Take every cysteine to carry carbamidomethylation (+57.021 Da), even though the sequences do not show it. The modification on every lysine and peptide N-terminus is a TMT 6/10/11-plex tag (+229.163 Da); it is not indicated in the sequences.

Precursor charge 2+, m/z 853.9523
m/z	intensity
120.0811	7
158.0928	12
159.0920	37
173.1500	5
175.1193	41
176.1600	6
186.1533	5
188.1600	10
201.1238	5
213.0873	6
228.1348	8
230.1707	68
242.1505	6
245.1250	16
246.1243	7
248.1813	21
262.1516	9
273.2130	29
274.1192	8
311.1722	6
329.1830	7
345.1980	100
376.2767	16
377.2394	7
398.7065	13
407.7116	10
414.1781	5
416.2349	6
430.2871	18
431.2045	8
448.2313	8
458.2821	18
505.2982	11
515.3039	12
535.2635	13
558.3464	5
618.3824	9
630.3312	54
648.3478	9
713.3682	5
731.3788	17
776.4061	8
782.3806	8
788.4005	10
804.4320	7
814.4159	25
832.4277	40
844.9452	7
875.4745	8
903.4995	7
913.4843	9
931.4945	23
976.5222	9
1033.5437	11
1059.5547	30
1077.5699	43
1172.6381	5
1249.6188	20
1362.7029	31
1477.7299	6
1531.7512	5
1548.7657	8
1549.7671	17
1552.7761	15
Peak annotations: y1-NH3 at 158.09 | imm W at 159.09 | y1 at 175.12 | int TV at 201.12 | int VQ at 228.13 | cleaved tag at 230.17 | int QL at 242.15 | y2-NH3 at 245.13 | int SW-CO at 246.12 | y2 at 262.15 | int SW at 274.12 | int TVQ-H2O at 311.17 | int TVQ at 329.18 | b1 at 345.20 | a2 at 430.29 | y3-NH3 at 431.20 | y3 at 448.23 | b2 at 458.28 | b3 at 515.30 | y4 at 535.26 | b4 at 630.33 | y5 at 648.35 | b5-H2O at 713.37 | b5 at 731.38 | y6 at 776.41 | a6 at 804.43 | b6-H2O at 814.42 | b6 at 832.43 | precursor-H2O^2 at 844.95 | y7 at 875.47 | a7 at 903.50 | b7-H2O at 913.48 | b7 at 931.49 | y8 at 976.52 | b8 at 1059.55 | y9 at 1077.57 | b9 at 1172.64 | y11 at 1249.62 | y12 at 1362.70
Suggested sequence: DIGDTTVQLSWSR
Confidence: 0.99
Monoisotopic mass: 1705.8838 Da; Bond coverage: 12 of 12; Protein match: Contactin-2 (Cntn2, Q61330); Species: Mus musculus; Observed mass: 1705.890 Da; Order not fixed by the main ion series: none

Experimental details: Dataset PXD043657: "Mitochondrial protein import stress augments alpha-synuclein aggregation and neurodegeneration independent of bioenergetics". Derived from Mus musculus. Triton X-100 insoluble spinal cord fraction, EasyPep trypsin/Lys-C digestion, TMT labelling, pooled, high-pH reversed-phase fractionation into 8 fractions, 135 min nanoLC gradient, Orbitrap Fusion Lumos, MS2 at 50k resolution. Sample conditions: material: spinal cord, Triton X-100 insoluble fraction; extract: 0.5% Triton X-100 insoluble fraction. The protease here was trypsin. Recorded on Orbitrap Fusion Lumos.